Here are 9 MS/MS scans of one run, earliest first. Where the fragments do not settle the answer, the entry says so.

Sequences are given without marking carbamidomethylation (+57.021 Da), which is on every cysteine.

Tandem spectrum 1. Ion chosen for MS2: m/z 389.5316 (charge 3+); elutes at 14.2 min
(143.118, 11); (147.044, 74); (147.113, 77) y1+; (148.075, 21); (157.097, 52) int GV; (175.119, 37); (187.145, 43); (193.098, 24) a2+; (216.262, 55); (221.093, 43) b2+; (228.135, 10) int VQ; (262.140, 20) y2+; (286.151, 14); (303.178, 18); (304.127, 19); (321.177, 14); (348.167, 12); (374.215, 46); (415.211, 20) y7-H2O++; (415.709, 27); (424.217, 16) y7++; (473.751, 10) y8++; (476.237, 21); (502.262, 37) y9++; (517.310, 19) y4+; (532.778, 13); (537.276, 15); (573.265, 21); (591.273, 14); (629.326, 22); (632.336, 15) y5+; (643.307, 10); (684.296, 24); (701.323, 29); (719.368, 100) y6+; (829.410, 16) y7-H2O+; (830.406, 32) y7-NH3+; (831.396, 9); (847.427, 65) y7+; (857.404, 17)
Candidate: YGVQSDRVDK, 99%

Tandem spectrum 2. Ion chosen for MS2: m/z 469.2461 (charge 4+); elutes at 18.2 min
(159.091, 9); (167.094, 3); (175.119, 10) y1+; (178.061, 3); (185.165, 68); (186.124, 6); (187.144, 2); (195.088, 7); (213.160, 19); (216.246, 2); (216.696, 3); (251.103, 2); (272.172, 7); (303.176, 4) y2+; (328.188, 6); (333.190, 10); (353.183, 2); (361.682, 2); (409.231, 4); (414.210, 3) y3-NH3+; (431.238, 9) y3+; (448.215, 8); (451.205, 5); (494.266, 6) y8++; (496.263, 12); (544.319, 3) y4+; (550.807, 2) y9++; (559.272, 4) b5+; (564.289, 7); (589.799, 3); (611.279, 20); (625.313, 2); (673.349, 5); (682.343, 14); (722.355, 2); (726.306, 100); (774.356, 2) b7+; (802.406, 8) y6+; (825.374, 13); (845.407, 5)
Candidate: KLSDDNTIGKEEIQQR, 90%

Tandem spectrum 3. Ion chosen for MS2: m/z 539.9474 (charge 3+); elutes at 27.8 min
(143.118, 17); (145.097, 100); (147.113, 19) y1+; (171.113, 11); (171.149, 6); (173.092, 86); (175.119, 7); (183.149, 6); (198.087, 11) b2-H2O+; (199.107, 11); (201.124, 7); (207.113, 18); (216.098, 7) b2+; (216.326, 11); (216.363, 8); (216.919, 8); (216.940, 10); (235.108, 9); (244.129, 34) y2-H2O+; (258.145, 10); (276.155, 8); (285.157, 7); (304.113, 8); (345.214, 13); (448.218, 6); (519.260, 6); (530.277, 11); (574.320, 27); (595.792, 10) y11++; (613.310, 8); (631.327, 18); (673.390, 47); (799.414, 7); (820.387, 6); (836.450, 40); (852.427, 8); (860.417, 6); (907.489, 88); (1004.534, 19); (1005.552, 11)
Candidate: QSIVVAASSRPEMDK, 60%
Apparently also in the isolation window: RLMETPANEMTPTK (3+), giving 345.214 = y3+; 530.277 = b4+; 631.327 = b5+; 799.414 = b7+; 820.387 = y7+

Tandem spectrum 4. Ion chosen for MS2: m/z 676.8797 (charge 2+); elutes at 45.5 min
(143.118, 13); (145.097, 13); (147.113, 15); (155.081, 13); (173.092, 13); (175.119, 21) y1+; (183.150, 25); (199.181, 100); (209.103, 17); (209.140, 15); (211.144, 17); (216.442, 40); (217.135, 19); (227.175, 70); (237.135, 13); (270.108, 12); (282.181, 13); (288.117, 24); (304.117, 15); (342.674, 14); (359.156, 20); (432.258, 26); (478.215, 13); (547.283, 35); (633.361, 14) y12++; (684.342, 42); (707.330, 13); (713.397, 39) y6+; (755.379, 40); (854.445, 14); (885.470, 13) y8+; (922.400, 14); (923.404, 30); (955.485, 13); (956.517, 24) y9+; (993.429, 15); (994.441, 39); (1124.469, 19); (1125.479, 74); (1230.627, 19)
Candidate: SVPLATAPLAEQR, 90%
Apparently also in the isolation window: ILMATDLDSEDK (2+), giving 147.113 = y1+; 227.175 = b2+; 478.215 = y4+; 922.400 = y8+; 993.429 = y9+; 1124.469 = y10+

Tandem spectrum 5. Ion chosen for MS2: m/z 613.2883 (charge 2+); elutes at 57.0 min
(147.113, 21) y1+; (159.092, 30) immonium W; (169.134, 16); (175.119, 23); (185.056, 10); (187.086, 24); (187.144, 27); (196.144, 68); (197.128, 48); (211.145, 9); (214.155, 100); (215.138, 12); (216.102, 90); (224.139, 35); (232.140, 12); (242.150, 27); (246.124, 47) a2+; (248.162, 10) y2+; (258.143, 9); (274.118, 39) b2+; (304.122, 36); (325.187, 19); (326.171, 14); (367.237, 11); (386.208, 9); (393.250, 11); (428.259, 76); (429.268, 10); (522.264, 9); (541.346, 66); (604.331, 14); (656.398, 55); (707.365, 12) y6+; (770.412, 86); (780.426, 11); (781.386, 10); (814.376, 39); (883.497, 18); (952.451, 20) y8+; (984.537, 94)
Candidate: SWNMSMLQTK, 90%

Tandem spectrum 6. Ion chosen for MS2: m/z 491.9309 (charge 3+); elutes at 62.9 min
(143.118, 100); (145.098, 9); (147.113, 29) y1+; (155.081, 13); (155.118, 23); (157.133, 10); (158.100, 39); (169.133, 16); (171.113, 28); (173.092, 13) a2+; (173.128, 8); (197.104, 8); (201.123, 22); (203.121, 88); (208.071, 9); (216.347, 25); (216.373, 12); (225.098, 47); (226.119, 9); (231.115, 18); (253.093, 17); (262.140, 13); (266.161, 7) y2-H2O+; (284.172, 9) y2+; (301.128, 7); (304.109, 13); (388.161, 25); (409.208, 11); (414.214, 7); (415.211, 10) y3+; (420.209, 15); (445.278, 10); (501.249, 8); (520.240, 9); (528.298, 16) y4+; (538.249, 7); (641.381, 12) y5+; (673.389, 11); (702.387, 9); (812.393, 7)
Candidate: EAPTAYSLLIMHK, 90%

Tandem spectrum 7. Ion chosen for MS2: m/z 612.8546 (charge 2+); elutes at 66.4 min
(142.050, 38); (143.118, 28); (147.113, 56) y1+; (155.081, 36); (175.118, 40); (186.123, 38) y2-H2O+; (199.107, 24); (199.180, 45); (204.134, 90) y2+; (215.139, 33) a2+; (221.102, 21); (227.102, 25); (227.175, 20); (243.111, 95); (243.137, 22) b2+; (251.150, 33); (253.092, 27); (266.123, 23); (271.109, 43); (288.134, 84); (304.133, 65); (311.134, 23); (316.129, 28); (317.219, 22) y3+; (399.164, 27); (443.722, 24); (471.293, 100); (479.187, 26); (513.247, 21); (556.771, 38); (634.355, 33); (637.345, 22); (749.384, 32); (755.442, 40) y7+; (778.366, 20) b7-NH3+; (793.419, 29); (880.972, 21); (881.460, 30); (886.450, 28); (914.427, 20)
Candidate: IENLPPMIIGK, 99%

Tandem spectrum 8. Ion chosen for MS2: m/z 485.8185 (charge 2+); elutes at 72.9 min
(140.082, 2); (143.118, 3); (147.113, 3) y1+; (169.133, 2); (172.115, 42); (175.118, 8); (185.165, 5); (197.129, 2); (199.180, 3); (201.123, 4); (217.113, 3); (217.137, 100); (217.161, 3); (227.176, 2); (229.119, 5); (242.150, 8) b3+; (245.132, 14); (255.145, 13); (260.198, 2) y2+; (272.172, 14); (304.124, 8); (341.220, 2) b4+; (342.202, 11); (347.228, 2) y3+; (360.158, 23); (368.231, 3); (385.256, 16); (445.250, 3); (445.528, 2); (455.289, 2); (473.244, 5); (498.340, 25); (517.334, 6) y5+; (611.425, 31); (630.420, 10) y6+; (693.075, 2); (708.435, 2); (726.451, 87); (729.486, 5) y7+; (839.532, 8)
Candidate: GALVLGLSLK, 90%
Apparently also in the isolation window: MIDLIIPR (2+), giving 175.118 = y1+; 245.132 = b2+; 272.172 = y2+; 360.158 = b3+; 385.256 = y3+; 473.244 = b4+; 498.340 = y4+; 611.425 = y5+; 726.451 = y6+; 839.532 = y7+

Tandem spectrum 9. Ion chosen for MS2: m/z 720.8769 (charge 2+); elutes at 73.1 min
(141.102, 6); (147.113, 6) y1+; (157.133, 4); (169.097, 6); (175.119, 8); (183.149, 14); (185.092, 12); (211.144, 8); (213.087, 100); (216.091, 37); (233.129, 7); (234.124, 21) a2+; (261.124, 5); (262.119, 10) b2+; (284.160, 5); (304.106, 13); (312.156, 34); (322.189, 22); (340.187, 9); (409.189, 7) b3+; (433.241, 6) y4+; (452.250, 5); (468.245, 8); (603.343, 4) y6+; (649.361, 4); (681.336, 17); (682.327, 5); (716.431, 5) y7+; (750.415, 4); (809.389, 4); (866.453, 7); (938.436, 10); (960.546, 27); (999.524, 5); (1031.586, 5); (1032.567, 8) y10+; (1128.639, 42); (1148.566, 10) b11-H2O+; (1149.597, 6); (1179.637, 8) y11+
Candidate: NFFSQTLGLGTQK, 99%

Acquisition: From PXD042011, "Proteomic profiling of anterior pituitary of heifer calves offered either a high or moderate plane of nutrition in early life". Sample organism: Bos taurus. The study asks how an enhanced plane of nutrition in early life affects the anterior pituitary proteome of heifer calves. Calves were fed a high or moderate plane of nutrition from 3 to 21 weeks of age. Anterior pituitary tissue was then harvested for label-free proteomics. The sample: material: anterior pituitary; time: 21 weeks of age. Cleaved with trypsin. Spectra were acquired by HCD fragmentation; the instrument was Q Exactive HF.